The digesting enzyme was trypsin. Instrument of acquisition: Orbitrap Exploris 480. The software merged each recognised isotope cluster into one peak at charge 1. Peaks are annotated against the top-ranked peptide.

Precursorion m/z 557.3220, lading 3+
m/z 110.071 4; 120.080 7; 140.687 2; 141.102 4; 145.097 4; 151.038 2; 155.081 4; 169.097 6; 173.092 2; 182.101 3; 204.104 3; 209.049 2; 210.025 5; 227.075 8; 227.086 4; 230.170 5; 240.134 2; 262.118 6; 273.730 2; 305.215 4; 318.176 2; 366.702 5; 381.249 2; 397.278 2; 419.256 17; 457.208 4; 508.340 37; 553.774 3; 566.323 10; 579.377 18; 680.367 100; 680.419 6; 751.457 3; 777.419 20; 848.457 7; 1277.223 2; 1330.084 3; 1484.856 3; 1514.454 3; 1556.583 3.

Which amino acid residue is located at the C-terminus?
Lysine [K].

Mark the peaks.
Imm-F 120.080 | int. PA-CO 141.102 | int. AT-CO 145.097 | int. AT-H2O 155.081 | int. PA 169.097 | int. AT 173.092 | int. PAA 240.134 | int. FN 262.118 | cleaved tag 305.215 | b1+ 419.256 | y2+ 508.340 | b2+ 566.323 | y3+ 579.377 | b3+ 680.367 | y4+ 680.419 | y5+ 751.457 | b4+ 777.419 | b5+ 848.457

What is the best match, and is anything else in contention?
(+304.21)-NFNPAAATAGK(+304.21)
How sure: very high, 99%
Also possible: none close

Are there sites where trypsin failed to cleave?
No missed cleavages.

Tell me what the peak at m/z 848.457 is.
That peak, m/z 848.457, is b5+: the first 5 residues (NFNPA), charge 1+.

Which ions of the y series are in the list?
y2, y3, y4 and y5.